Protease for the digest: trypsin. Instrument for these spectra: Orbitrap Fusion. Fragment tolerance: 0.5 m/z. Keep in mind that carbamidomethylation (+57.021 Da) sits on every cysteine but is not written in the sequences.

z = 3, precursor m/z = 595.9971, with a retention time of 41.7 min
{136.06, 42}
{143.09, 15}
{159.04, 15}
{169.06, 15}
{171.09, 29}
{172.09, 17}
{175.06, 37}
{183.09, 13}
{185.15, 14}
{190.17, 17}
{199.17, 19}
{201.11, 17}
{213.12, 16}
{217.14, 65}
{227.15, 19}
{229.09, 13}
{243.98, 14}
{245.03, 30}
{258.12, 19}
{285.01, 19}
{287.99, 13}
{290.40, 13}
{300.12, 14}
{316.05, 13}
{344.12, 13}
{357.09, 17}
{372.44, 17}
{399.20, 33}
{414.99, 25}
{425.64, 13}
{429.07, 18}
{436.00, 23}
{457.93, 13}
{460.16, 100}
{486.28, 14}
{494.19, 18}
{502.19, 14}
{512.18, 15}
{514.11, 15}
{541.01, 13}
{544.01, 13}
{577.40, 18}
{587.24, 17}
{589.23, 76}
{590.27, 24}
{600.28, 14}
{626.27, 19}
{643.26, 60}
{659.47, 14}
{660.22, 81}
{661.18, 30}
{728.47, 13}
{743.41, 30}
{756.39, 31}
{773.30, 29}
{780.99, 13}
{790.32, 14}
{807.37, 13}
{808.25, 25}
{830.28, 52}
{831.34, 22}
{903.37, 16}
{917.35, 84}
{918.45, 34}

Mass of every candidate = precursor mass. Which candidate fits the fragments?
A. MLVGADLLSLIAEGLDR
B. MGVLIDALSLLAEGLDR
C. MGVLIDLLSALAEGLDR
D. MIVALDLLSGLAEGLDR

D

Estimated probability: 99%
Fragment annotation:
460.16  y4
917.35  y9
660.22  y6
589.23  y5
217.14  a2
643.26  b6
830.28  y8
175.06  y1
918.45  y9 isotope
756.39  b7
245.03  b2
661.18  y6 isotope
773.30  y7
590.27  y5 isotope
831.34  y8 isotope
344.12  b3
316.05  a3